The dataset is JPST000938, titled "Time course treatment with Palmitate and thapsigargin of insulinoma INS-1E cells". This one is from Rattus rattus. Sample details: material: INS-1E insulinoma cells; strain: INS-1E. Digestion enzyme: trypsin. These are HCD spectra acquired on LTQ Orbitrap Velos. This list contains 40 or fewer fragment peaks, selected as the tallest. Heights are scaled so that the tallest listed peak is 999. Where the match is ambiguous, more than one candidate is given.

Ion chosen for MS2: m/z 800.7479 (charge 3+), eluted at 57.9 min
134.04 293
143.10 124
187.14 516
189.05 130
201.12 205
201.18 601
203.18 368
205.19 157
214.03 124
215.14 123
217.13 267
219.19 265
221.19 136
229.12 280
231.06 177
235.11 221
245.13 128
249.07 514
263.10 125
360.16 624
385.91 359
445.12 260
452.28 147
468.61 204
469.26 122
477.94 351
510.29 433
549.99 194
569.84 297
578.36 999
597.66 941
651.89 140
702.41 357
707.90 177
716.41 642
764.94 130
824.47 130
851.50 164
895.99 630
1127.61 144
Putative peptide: (itraq8)-FRK(itraq8)DFEPFDFTLDD
How sure: confident
Other candidates: none found
Theoretical neutral mass: 2399.2259 Da; Mass error: -1.7 ppm; Cleavages seen: 8 of 13; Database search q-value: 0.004; Stretches of unproven order: R2-D4, F8-D9, F10-L12
Fragment annotation: y1 134.04, y2-H2O 231.06, y2 249.07, int. PFD 360.16, b1 452.28, b4-NH3++ 569.84, b4++ 578.36, b5++ 651.89, b6-NH3++ 707.90, b6++ 716.41, b7++ 764.94, int. RK(itraq8)DF 851.50, b9++ 895.99